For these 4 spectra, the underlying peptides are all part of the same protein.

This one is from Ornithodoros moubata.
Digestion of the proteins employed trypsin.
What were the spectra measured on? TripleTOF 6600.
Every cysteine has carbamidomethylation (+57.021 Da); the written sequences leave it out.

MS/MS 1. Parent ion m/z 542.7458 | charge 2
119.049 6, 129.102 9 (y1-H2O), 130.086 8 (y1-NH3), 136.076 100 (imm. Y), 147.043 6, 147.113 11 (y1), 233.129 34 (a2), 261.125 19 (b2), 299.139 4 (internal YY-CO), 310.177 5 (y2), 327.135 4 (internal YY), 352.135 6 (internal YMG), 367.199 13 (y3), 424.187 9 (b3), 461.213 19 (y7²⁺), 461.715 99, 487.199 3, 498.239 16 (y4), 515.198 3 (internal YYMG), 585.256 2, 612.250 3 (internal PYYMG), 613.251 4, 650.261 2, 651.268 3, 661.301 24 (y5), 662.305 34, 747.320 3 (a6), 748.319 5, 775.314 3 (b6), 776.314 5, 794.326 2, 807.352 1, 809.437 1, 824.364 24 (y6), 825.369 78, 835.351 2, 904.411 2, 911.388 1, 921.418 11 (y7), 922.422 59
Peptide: YPYYMGYK
Est. probability: 99%

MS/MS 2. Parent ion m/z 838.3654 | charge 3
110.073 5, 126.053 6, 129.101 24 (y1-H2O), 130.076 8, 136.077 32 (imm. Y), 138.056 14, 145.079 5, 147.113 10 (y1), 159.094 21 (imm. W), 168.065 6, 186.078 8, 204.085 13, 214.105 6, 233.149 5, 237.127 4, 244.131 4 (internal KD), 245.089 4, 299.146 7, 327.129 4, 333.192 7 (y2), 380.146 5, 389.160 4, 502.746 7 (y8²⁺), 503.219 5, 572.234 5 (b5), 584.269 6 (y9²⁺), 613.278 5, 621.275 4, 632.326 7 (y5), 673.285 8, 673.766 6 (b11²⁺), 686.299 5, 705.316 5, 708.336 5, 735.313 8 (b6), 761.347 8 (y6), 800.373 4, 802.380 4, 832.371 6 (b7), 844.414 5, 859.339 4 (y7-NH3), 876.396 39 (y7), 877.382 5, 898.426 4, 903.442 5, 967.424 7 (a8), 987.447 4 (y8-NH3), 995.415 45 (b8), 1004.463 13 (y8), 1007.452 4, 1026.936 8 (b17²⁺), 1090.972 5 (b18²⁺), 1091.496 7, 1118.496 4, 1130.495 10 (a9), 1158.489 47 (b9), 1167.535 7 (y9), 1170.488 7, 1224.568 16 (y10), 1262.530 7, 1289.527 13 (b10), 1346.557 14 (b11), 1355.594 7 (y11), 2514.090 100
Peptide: DNEGRYPYYMGYKDEGNQWK
Est. probability: 99%

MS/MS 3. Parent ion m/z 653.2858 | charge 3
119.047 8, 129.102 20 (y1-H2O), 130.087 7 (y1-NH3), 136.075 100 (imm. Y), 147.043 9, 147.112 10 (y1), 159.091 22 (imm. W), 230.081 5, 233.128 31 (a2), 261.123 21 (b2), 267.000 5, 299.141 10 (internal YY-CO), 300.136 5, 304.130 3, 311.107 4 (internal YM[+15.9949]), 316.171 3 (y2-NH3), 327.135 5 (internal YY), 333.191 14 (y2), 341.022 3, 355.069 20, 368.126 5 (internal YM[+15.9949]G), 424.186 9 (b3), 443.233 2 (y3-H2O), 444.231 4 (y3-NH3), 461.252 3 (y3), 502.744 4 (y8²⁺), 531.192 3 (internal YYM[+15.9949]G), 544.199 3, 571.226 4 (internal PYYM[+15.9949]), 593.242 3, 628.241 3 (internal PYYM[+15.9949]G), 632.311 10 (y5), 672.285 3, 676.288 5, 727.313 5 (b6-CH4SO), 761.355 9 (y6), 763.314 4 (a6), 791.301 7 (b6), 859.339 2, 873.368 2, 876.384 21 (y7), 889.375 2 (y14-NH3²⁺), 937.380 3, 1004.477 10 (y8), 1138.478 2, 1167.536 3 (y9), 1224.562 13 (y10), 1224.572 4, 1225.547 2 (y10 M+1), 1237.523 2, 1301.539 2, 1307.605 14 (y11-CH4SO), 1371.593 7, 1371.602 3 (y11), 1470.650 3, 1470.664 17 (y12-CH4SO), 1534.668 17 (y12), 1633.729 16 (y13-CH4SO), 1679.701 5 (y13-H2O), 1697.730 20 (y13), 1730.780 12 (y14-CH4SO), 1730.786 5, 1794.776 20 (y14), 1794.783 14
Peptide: YPYYM[+15.9949]GYKDEGNQWK
Est. probability: 99%

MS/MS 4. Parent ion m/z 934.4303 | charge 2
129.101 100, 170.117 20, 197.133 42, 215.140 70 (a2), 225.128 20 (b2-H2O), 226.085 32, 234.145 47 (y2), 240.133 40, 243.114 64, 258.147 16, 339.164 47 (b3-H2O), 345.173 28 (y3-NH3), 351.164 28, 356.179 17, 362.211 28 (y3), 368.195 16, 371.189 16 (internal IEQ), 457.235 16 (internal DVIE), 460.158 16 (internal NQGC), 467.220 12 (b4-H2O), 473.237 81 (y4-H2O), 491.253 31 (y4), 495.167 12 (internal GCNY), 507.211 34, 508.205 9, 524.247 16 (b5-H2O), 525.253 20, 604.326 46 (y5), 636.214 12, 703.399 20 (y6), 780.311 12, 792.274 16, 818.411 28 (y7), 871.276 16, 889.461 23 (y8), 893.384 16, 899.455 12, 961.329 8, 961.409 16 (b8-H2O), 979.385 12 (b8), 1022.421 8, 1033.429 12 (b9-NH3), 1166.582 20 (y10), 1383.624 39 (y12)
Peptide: EINQGCNYADVIEQKS
Est. probability: 99%

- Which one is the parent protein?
  Salivary lipocalin (TSGP1, F6K8G8).

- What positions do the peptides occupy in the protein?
  DNEGRYPYYMGYKDEGNQWK (75-94), YPYYMGYK (80-87), YPYYMGYKDEGNQWK (80-94), EINQGCNYADVIEQKS (183-198).

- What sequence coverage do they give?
  36 of 198 residues, which is 18%.